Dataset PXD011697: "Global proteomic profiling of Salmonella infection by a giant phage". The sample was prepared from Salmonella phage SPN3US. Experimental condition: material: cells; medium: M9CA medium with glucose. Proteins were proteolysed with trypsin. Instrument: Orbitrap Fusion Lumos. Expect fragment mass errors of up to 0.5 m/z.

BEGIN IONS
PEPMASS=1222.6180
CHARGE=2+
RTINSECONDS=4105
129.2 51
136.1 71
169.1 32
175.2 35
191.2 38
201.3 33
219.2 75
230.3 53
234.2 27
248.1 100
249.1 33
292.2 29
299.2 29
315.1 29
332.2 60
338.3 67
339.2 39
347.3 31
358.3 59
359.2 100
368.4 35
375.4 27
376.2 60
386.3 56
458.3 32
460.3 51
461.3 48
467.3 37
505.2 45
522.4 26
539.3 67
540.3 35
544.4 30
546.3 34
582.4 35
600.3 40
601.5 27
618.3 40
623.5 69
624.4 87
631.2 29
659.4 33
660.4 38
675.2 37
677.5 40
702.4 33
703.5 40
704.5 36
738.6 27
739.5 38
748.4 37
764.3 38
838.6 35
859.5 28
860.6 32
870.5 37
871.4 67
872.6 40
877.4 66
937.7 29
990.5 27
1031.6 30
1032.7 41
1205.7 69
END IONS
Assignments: {"248.1": "y2", "219.2": "b2", "136.1": "immonium Y", "539.3": "y4", "376.2": "y3", "332.2": "b3", "129.2": "y1-H2O", "460.3": "b4", "703.5": "b6", "191.2": "a2", "870.5": "y7", "702.4": "y5", "1031.6": "b9", "522.4": "y4-NH3"}
First choice: SMIQNEATRPLVFSPAYYQTK, 99%
Elemental formula: C110H170N28O33S
Precursor mass error: +0.4 ppm
Explained intensity: 26%
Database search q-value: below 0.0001
Order not shown by the fragments: S1-M2, N5-E6, A7-R9, P10-S14, P15-A16, T20-K21